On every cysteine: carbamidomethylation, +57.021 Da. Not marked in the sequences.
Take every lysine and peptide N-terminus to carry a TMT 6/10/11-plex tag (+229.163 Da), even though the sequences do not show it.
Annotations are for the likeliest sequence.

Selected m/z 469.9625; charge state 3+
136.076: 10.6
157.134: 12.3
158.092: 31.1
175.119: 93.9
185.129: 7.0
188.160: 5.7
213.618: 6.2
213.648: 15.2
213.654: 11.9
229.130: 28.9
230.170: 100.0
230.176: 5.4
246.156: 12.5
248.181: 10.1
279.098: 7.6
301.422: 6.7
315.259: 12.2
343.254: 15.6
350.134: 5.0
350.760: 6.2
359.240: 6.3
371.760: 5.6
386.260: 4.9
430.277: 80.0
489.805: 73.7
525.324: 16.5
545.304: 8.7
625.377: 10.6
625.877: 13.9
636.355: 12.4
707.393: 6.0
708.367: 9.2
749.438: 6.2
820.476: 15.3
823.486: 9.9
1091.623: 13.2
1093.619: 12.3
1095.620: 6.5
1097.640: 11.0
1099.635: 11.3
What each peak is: 136.076 is Imm-Y, 157.134 is internal AI-28, 158.092 is y1-17, 175.119 is y1, 185.129 is internal AI, 229.130 is y2-17, 230.170 is intact tag, 246.156 is y2, 279.098 is internal YD, 315.259 is a1, 343.254 is b1, 350.134 is internal YDA, 350.760 is b2^2+, 359.240 is y3, 430.277 is y4, 489.805 is b4^2+, 525.324 is b5^2+, 545.304 is y5, 636.355 is internal KYD, 707.393 is internal KYDA, 708.367 is y6
Rank 1: IKYDAIAR
Confidence: 99%
Alternatives: none
Mods: only the fixed ones; Share of listed intensity explained: 75%; Species: Mus musculus; Precursor neutral mass: 1406.866 Da

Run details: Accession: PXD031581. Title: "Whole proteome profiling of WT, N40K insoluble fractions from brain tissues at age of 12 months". The sample material stems from Mus musculus. Sample conditions: run type: fraction series; material: hippocampus; time: 12 months of age; extract: RIPA-insoluble fraction (8 M urea, 2% SDS); tmt mix: wild type and N40K transgenic; fraction: 25. Digestion: trypsin. The instrument was Q Exactive HF, and the fragmentation method was HCD.